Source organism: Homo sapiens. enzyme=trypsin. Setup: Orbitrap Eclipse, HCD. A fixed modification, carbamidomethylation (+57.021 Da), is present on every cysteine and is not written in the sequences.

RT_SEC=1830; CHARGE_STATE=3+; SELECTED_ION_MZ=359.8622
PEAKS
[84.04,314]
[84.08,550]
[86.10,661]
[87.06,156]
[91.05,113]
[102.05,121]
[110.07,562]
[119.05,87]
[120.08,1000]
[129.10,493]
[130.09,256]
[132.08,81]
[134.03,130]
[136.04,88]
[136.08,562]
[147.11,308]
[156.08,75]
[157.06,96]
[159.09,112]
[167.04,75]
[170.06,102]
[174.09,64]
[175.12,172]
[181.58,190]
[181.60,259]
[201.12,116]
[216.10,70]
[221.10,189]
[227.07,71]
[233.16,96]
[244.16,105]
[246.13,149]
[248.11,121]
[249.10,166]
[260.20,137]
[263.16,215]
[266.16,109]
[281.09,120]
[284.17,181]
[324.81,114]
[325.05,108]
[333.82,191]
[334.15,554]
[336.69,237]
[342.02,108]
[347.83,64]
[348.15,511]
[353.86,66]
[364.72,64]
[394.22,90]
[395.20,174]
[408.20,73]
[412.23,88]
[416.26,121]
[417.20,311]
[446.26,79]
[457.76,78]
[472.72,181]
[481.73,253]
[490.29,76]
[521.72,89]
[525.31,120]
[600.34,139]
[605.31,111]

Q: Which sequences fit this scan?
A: YFLELQHK 0.99

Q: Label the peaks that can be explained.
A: imm. E-H2O 84.04; imm. K-NH3 84.08; imm. L/I 86.10; imm. E 102.05; imm. H 110.07; imm. F 120.08; y1-H2O 129.10; y1-NH3 130.09; imm. Y 136.08; y1 147.11; y4++ 263.16; y2-H2O 266.16; y2 284.17; prec-H2O+++ 353.86; y3-H2O 394.22; y3-NH3 395.20; y3 412.23; y7++ 457.76; y4 525.31

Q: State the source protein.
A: Microtubule-associated serine/threonine-protein kinase 4 (MAST4, O15021), residues 438 to 445.

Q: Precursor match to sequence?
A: Theoretical m/z 359.8624; mass error -0.7 ppm.